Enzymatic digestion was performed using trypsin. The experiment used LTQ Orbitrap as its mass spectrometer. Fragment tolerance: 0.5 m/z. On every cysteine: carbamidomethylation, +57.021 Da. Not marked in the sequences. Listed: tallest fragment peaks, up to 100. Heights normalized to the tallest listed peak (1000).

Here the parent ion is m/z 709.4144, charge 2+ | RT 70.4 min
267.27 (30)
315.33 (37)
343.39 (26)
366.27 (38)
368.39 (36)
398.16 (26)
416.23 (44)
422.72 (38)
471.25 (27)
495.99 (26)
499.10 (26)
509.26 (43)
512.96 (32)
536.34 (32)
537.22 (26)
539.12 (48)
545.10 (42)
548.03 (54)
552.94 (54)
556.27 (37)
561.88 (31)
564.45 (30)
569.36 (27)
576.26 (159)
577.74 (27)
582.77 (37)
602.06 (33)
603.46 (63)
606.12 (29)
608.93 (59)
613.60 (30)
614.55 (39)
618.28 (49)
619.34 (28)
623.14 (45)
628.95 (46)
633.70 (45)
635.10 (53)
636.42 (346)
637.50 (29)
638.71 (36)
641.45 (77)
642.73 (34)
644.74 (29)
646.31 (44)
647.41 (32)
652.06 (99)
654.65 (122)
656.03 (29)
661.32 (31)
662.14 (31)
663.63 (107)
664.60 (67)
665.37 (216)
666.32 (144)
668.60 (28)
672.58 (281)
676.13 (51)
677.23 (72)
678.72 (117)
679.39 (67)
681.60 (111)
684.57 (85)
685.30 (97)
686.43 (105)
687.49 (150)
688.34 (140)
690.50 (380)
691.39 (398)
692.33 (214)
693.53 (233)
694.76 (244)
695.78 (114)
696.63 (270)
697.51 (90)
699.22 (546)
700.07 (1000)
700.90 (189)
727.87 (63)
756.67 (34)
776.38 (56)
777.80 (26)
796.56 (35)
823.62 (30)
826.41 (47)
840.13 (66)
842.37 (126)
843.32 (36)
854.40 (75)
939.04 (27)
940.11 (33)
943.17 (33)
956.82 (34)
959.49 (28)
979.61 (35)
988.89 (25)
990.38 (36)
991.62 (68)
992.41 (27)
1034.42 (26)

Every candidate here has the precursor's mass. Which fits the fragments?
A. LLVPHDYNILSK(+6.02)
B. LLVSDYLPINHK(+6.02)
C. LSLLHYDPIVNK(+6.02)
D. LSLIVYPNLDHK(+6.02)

C

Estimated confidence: almost certain, 99%
Peak identities: 700.07: prec-H2O++, 691.39: y6, 692.33: y6 13C, 576.26: y5, 842.37: b7, 854.40: y7, 366.27: y3, 843.32: b7 13C, 536.34: a5, 564.45: b5, 267.27: y2